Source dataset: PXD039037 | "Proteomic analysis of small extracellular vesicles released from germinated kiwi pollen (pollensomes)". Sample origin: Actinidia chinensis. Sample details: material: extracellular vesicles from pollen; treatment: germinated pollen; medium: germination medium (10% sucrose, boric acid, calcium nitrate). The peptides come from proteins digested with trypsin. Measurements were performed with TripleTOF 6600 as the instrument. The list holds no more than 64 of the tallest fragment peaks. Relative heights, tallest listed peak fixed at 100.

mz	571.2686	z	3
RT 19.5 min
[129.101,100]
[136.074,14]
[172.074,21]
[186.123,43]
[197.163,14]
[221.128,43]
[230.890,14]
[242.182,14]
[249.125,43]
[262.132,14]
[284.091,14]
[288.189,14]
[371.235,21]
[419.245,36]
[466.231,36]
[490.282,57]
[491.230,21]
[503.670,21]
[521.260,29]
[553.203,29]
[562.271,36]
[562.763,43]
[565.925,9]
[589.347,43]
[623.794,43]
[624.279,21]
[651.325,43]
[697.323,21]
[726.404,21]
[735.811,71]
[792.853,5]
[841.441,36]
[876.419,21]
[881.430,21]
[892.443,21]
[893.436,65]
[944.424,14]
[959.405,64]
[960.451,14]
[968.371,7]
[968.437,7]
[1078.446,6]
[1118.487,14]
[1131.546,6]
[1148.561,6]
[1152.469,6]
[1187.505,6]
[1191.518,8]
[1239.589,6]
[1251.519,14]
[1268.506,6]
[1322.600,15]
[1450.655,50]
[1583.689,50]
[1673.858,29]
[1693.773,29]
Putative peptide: KLESSAHYNTDFGKD
Estimated probability: 99%
Molecular formula: C74H110N20O27
Calculated mass: 1710.7849 Da
Error: -0.6 ppm
Cleavages seen: 8 of 14
From protein: 26S protease regulatory subunit 10B A (CEY00_Acc07312, A0A2R6RBT3)
Species: Actinidia chinensis
Interpreted peaks:
466.231 y(4)
959.405 y(8)
735.811 y(13)++
1583.689 y(14)
242.182 b(2)
371.235 b(3)
1131.546 b(10)
623.794 b(11)++
697.323 b(12)++
1450.655 b(13)
1078.446 y(9)-H2O
136.074 imm Y